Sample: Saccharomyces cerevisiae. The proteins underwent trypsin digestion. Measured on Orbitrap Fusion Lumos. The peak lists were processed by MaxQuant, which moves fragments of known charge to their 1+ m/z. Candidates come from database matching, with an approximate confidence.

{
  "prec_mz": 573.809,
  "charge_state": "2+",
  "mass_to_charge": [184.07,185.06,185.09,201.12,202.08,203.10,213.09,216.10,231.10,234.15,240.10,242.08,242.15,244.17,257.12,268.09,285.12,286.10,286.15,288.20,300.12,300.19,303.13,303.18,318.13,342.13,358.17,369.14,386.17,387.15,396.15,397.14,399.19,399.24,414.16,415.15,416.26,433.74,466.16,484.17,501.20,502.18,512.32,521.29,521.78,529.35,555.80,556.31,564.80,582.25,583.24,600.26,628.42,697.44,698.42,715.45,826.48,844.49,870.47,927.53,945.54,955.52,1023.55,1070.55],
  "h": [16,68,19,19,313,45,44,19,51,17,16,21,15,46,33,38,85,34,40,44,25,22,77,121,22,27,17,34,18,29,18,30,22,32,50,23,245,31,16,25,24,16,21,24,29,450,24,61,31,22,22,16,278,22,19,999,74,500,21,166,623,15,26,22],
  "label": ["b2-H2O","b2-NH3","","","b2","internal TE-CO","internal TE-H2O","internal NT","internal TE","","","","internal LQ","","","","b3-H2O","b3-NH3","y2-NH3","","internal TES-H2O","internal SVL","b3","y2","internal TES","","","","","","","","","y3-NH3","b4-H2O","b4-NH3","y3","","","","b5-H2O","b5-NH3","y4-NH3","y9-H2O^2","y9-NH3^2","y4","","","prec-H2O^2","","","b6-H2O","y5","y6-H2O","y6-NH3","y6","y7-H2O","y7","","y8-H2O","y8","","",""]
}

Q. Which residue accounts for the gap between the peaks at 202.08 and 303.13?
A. Observed 101.05, residue mass 101.05, matched to threonine (T).

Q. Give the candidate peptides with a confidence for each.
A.
- SNTESVLLQR: 0.99

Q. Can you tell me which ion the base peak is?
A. m/z 715.45 is identified as y6, representing the last 6 residues (SVLLQR), charge 1+.

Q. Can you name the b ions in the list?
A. b2 and b3.

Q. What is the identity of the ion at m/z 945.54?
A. The annotation at m/z 945.54 is y8, which stands for the last 8 residues (TESVLLQR), charge 1+.